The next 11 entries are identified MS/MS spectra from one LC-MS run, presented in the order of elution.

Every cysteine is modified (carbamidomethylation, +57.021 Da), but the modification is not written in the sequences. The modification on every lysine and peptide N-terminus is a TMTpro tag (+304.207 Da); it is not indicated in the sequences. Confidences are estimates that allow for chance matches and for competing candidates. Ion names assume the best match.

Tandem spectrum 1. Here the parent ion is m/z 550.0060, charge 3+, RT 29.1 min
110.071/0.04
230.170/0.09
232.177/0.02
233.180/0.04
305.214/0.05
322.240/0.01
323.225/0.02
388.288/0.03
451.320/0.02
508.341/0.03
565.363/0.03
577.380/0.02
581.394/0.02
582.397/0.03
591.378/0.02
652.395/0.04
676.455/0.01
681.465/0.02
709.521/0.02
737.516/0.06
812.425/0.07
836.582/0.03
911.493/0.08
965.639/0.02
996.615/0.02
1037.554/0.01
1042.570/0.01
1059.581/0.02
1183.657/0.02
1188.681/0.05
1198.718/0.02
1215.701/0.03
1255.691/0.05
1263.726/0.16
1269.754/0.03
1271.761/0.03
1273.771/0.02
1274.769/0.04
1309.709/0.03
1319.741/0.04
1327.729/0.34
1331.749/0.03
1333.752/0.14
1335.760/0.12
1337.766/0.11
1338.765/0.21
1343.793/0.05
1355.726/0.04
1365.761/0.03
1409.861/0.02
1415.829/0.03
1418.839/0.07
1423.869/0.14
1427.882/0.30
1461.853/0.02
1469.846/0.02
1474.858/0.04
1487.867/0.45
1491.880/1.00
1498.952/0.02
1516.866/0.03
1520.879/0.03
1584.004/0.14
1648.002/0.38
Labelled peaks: 1648.002 precursor | 911.493 y6 | 812.425 y5 | 737.516 b1 | 305.214 tag ion | 652.395 y4 | 565.363 y3 | 508.341 y2 | 836.582 b2 | 451.320 y1 | 709.521 a1 | 996.615 b3
Putative peptide: KVCSGGK (prob. 90%)
Error: +0.1 ppm
Protein match: Serine/threonine-protein phosphatase 2A 55 kDa regulatory subunit B delta isoform (Ppp2r2d, P56932)

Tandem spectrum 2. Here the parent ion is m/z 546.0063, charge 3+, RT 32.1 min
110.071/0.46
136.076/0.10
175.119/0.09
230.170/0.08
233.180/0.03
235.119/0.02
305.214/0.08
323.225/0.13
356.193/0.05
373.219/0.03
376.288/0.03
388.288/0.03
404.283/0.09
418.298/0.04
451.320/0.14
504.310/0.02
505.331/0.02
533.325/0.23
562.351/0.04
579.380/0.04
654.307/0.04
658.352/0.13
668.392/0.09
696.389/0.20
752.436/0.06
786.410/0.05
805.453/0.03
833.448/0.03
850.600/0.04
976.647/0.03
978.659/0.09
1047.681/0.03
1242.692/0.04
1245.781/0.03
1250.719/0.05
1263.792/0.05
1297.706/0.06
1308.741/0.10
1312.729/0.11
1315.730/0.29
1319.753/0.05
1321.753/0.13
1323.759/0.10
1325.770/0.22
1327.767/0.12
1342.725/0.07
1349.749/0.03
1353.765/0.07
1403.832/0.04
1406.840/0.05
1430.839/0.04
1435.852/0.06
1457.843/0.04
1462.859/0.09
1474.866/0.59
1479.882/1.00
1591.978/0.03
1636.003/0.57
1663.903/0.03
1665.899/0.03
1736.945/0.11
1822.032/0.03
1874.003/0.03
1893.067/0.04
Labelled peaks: 1636.003 precursor | 658.352 y6 | 175.119 y1 | 978.659 b3 | 305.214 tag ion | 1263.792 b6 | 356.193 y3-NH3 | 786.410 y7 | 850.600 b2 | 418.298 b1 | 373.219 y3 | 1245.781 b6-H2O
Putative peptide: LKQPSTPTR (prob. 90%)
Error: +0.4 ppm
Protein match: Dual specificity mitogen-activated protein kinase kinase 2 (Map2k2, P36506)

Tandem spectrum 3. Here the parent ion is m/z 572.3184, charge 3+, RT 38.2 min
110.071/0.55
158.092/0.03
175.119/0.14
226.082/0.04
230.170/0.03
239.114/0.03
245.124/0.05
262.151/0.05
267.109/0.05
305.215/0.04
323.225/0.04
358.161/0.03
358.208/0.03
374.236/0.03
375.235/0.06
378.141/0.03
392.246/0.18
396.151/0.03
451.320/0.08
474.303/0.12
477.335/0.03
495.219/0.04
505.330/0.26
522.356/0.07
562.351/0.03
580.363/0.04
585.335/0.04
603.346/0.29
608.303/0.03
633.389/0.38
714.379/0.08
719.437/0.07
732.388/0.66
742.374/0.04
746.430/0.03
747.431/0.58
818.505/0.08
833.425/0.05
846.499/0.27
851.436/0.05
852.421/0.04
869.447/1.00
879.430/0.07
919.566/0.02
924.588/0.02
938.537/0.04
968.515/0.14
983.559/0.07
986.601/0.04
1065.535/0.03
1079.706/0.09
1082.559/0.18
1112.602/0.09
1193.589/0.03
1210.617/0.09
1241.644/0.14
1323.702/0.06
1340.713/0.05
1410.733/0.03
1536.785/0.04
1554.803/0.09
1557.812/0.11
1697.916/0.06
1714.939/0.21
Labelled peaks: 869.447 y7 | 732.388 y6 | 747.431 b4 | 110.071 Imm-H | 633.389 b3 | 603.346 y5 | 846.499 b5 | 505.330 b2 | 1714.939 precursor | 392.246 b1 | 1082.559 y9 | 1241.644 b8 | 175.119 y1 | 968.515 y8 | 474.303 y4 | 1210.617 y10 | 1112.602 b7 | 818.505 a5 | 714.379 y6-H2O | 983.559 b6 | 719.437 a4 | 375.235 y3 | 1323.702 y11 | 262.151 y2 | 267.109 internal HE | 1340.713 b9 | 245.124 y2-NH3 | 851.436 y7-H2O | 852.421 y7-NH3 | 495.219 internal VHEE | 305.215 tag ion | 585.335 y5-H2O | 396.151 internal HEE | 158.092 y1-NH3 | 1193.589 y10-NH3 | 358.161 internal EEV | 378.141 internal HEE-H2O | 477.335 a2 | 358.208 y3-NH3 | 239.114 internal HE-CO | 1065.535 y9-NH3
Putative peptide: SLQNVHEEVISR (prob. 99%)
Error: -0.0 ppm
Protein match: Arsenite methyltransferase (As3mt, Q8VHT6)

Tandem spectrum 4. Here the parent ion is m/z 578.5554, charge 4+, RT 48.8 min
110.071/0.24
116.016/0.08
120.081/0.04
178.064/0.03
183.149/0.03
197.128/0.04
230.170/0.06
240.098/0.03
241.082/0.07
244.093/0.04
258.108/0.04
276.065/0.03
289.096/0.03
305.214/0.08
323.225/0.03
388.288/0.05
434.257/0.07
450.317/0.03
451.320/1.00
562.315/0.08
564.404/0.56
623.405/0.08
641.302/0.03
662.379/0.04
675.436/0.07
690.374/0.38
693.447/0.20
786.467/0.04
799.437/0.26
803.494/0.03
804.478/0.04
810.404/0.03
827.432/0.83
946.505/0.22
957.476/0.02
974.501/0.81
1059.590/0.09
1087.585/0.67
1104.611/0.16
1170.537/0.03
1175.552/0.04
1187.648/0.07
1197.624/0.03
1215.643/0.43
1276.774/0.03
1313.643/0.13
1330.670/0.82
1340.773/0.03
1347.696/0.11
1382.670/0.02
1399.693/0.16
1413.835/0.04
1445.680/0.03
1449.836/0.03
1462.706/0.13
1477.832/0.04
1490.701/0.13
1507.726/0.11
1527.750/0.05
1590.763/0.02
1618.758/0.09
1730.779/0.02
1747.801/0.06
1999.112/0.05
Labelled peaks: 451.320 y1 | 827.432 b4 | 1330.670 b8 | 974.501 b5 | 1087.585 b6 | 564.404 y2 | 1215.643 b7 | 690.374 b3 | 799.437 a4 | 110.071 Imm-H | 946.505 a5 | 693.447 y3 | 1313.643 b8-NH3 | 1462.706 a9 | 1490.701 b9 | 1618.758 b10 | 1059.590 a6 | 305.214 tag ion | 562.315 b2 | 434.257 b1 | 1187.648 a7 | 675.436 y3-H2O | 1747.801 b11 | 662.379 a3 | 120.081 Imm-F | 258.108 internal QE | 804.478 y4-NH3 | 244.093 internal QD | 276.065 internal DC | 803.494 y4-H2O | 289.096 internal CQ | 810.404 b4-NH3 | 1197.624 b7-H2O | 240.098 internal QE-H2O | 957.476 b5-NH3 | 1730.779 b11-NH3 | 1590.763 a10
Putative peptide: EQQHFLQDCQELK (prob. 99%)
Error: +0.1 ppm
Protein match: Spectrin beta chain, non-erythrocytic 2 (Sptbn2, Q9QWN8)

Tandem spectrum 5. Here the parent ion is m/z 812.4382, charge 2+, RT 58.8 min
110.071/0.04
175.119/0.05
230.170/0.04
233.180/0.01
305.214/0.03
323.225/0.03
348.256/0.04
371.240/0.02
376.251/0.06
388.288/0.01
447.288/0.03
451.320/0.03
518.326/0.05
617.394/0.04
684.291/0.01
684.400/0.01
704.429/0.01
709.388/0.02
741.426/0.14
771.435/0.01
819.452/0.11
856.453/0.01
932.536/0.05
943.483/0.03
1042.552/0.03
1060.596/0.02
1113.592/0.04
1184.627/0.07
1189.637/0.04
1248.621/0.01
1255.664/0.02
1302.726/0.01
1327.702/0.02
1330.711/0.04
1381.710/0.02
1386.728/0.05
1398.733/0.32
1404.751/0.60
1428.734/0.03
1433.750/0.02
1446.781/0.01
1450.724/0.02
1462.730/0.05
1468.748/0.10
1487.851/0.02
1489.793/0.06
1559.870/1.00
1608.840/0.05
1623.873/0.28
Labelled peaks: 1623.873 precursor | 741.426 y6-CH4SO | 819.452 b6 | 1184.627 y11-CH4SO | 376.251 b1 | 175.119 y1 | 518.326 b3 | 932.536 b7 | 1189.637 b9 | 617.394 b4 | 348.256 a1 | 1113.592 y10-CH4SO | 447.288 b2 | 305.214 tag ion | 943.483 y8-CH4SO | 1042.552 y9-CH4SO | 1060.596 b8 | 371.240 y3-CH4SO | 1302.726 b10 | 856.453 y7-CH4SO | 704.429 b5 | 1248.621 y11
Putative peptide: AAAVSDIQELM[Oxidation]R (prob. 90%)
Error: -0.2 ppm
Protein match: 26S proteasome non-ATPase regulatory subunit 9 (Psmd9, Q9WTV5)

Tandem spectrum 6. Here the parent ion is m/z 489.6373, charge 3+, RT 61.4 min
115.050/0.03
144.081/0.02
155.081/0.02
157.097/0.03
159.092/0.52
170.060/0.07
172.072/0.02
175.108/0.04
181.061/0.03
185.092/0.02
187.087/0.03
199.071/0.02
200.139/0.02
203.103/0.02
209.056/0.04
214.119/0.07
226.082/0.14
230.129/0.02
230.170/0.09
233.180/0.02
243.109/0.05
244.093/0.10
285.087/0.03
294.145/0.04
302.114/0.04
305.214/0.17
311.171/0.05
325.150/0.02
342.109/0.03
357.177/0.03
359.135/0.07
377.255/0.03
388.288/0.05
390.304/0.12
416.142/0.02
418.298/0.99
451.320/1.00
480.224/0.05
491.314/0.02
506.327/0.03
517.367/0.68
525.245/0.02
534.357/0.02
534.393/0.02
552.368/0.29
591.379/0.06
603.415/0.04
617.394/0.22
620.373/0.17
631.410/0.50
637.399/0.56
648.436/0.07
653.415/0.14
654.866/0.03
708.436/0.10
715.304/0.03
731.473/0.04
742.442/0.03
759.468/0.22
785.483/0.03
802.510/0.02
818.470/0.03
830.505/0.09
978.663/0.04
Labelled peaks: 451.320 y1 | 418.298 b1 | 517.367 b2 | 637.399 y2 | 159.092 Imm-W | 631.410 b3 | 759.468 b4 | 620.373 y2-NH3 | 305.214 tag ion | 390.304 a1 | 708.436 y3 | 830.505 b5 | 214.119 internal VN | 243.109 internal NQ | 603.415 a3 | 731.473 a4 | 742.442 b4-NH3 | 802.510 a5
Putative peptide: LVNQAWK (prob. 98%)
Error: -0.1 ppm
Protein match: Transcription factor A, mitochondrial (Tfam, Q91ZW1)

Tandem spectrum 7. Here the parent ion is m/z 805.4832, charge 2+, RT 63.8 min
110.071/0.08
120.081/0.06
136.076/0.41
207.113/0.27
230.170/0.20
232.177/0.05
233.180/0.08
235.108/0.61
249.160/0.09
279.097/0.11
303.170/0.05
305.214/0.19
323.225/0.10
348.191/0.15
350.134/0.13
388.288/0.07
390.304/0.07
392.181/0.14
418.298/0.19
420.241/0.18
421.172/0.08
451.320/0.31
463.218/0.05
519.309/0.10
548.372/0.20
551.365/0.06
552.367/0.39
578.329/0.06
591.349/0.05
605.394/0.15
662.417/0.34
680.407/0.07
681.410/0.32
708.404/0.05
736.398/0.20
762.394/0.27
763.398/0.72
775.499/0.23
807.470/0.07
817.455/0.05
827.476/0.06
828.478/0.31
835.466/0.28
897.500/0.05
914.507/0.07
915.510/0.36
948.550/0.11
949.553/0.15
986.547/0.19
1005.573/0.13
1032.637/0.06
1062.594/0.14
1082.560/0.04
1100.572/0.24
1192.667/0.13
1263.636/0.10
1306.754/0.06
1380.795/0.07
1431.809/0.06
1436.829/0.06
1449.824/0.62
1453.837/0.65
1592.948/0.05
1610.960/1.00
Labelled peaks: 662.417 y4 | 451.320 y1 | 835.466 b5 | 775.499 y5 | 548.372 y2 | 736.398 b4 | 305.214 tag ion | 418.298 b1 | 605.394 y3 | 1062.594 b8 | 1005.573 b7 | 1192.667 y9 | 948.550 b6 | 807.470 a5 | 390.304 a1 | 1032.637 y8 | 578.329 b2 | 817.455 b5-H2O | 708.404 a4
Putative peptide: LCGTVLGGPK (prob. 99%)
Error: +0.0 ppm

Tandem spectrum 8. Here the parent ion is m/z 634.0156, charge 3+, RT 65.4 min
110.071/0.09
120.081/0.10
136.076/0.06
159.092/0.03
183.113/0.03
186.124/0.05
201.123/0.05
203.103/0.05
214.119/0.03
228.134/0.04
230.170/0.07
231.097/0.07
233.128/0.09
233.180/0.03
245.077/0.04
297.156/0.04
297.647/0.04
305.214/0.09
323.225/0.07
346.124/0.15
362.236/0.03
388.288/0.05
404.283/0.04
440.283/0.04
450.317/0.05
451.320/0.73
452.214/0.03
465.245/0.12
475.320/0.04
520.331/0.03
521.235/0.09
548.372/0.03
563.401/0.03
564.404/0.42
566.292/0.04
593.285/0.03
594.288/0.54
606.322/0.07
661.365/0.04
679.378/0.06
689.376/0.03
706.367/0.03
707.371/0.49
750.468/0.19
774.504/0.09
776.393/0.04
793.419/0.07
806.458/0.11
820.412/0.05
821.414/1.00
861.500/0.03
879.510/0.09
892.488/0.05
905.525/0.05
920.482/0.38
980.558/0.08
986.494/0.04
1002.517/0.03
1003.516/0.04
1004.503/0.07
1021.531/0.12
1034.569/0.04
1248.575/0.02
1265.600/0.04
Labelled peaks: 821.414 b4 | 451.320 y1 | 594.288 b2 | 707.371 b3 | 564.404 y2 | 920.482 b5 | 750.468 y4 | 346.124 internal TED | 465.245 b1 | 1021.531 b6 | 305.214 tag ion | 879.510 y5 | 980.558 y6 | 793.419 a4 | 1004.503 b6-NH3 | 231.097 internal TE | 679.378 a3 | 892.488 a5 | 203.103 internal TE-CO | 201.123 internal VT | 186.124 internal NV-CO | 228.134 internal LN | 1003.516 b6-H2O | 245.077 internal ED | 1265.600 b8 | 566.292 a2 | 183.113 internal VT-H2O | 861.500 y5-H2O | 214.119 internal NV | 1248.575 b8-NH3
Putative peptide: CELNVTEDALK (prob. 99%)
Error: -1.0 ppm
Protein match: ATP-dependent clpX-like chaperone, mitochondrial (Clpx, Q5U2U0)

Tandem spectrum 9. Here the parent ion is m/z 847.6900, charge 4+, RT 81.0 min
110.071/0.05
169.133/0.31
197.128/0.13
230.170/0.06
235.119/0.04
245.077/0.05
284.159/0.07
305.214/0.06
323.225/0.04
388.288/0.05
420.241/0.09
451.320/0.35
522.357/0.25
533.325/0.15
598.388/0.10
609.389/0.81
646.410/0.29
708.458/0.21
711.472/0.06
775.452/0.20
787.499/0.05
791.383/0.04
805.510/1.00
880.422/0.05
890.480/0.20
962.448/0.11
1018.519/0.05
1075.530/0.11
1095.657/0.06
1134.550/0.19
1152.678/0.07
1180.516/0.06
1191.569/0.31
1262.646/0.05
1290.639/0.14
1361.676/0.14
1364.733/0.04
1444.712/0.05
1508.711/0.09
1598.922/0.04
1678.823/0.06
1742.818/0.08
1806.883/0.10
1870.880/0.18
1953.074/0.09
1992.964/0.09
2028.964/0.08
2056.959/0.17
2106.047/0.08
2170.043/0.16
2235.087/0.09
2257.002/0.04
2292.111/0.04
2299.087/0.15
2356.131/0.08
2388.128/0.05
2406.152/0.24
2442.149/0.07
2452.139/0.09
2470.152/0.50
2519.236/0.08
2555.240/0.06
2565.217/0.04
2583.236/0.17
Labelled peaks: 805.510 y5 | 609.389 y3 | 2470.152 b19 | 451.320 y1 | 169.133 internal PV-CO | 1191.569 b8 | 646.410 b3 | 522.357 y2 | 2406.152 b19-CH4SO | 708.458 y4 | 775.452 b4 | 890.480 b5 | 1134.550 b7 | 1870.880 b14 | 2056.959 b15 | 2583.236 b20 | 2170.043 b16 | 533.325 b2 | 2299.087 b17 | 1290.639 b9 | 1361.676 b10 | 197.128 internal PV | 1806.883 b14-CH4SO | 1508.711 b11 | 420.241 b1 | 2452.139 b19-H2O | 2235.087 b17-CH4SO | 1992.964 b15-CH4SO | 2519.236 b20-CH4SO | 1742.818 b13 | 2028.964 a15 | 2106.047 b16-CH4SO | 284.159 internal PVS | 2442.149 a19 | 305.214 tag ion | 1678.823 b13-CH4SO | 2555.240 a20 | 787.499 y5-H2O | 110.071 Imm-H | 245.077 internal ED | 1262.646 a9 | 1444.712 b11-CH4SO | 791.383 internal PHQWLE | 2292.111 b18-CH4SO | 2565.217 b20-H2O | 235.119 internal PH
Putative peptide: DIIEDEDGVAM[Oxidation]PHQWLEGNLPVSAK (prob. 99%)
Error: -0.1 ppm
Protein match: Diacylglycerol kinase (Dgkh, D3ZSZ6)

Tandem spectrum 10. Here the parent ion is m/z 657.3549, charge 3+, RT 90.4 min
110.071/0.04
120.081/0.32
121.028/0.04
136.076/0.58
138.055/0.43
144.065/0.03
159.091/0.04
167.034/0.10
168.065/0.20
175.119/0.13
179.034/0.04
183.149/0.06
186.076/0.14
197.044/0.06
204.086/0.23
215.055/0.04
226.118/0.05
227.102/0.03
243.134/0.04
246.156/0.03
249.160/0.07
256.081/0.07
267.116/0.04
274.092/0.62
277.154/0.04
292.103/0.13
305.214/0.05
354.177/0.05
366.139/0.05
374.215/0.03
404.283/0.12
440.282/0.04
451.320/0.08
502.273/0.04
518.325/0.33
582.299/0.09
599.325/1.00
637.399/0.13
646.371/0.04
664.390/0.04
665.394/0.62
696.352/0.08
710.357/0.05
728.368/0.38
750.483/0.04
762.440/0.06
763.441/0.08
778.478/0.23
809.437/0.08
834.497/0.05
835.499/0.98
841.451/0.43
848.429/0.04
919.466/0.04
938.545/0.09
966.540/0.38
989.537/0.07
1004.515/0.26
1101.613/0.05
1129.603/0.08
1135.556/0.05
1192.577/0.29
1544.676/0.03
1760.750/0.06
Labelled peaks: 599.325 y5 | 835.499 b5 | 665.394 b3 | 136.076 Imm-Y | 841.451 y7 | 728.368 y6 | 966.540 b6 | 518.325 b2 | 120.081 Imm-F | 1192.577 y10 | 1004.515 y8 | 778.478 b4 | 637.399 a3 | 175.119 y1 | 404.283 b1 | 582.299 y5-NH3 | 938.545 a6 | 1129.603 b7 | 249.160 internal YL-CO | 710.357 y6-H2O | 354.177 internal PQQ | 1135.556 y9 | 226.118 internal PQ | 305.214 tag ion | 1101.613 a7 | 502.273 y4 | 750.483 a4 | 243.134 internal LE | 277.154 internal YL | 246.156 y2 | 227.102 internal EP | 374.215 y3
Putative peptide: VNFLGMYLEPQQAR (prob. 99%)
Error: +0.6 ppm
Protein match: Angiotensin-converting enzyme (Ace, P47820)

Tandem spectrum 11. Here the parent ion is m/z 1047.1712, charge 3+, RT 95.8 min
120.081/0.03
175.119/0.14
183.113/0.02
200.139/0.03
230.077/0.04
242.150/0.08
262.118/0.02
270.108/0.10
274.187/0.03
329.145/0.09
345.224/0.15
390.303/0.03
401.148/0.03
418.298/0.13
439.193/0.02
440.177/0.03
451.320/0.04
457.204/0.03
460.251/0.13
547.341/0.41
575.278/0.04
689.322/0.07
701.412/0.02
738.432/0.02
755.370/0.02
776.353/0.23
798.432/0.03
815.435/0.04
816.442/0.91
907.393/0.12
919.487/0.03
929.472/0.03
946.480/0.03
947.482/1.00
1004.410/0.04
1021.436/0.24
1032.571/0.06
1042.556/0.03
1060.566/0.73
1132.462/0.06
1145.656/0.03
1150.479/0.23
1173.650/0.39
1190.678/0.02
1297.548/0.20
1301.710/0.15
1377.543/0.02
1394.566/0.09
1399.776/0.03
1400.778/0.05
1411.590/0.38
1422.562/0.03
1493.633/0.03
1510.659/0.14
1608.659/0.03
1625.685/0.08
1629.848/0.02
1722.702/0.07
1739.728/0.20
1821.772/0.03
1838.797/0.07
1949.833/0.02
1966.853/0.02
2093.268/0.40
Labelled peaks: 947.482 b6 | 816.442 b5 | 1060.566 b7 | 547.341 b2 | 1173.650 b8 | 1411.590 y12 | 1021.436 y9 | 776.353 y7 | 1150.479 y10 | 1739.728 y15 | 1297.548 y11 | 345.224 y3 | 1301.710 b9 | 175.119 y1 | 1510.659 y13 | 418.298 b1 | 460.251 y4 | 907.393 y8 | 270.108 internal PGD | 1394.566 y12-NH3 | 329.145 internal VND | 1625.685 y14 | 242.150 internal LQ | 1838.797 y16 | 689.322 y6 | 1722.702 y15-NH3 | 1032.571 a7 | 1132.462 y10-H2O | 1400.778 b10 | 230.077 internal ND | 575.278 y5 | 1004.410 y9-NH3 | 1042.556 b7-H2O | 401.148 internal PGDM | 457.204 internal QVND | 798.432 b5-H2O | 274.187 y2 | 120.081 Imm-F | 1145.656 a8 | 1608.659 y14-NH3 | 1493.633 y13-NH3 | 919.487 a6 | 929.472 b6-H2O | 1821.772 y16-NH3 | 390.303 a1 | 1949.833 y17-NH3 | 262.118 internal NF | 701.412 b4 | 1629.848 b12 | 1966.853 y17
Putative peptide: IEPGDMLLQVNDVNFENMSNDDAVR (prob. 99%)
Error: -0.2 ppm
Protein match: Segment polarity protein dishevelled homolog DVL-1 (Dvl1, Q9WVB9)

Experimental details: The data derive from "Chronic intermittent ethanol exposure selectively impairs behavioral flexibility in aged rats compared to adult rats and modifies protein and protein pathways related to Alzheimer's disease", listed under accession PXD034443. The specimen is from Rattus norvegicus. Conditions of this sample: material: hippocampus; time: young adult (8 weeks old at start); tmt mix: ethanol gavage and water gavage rats; fraction: 18. The digest was prepared with trypsin. Source instrument: Q Exactive HF.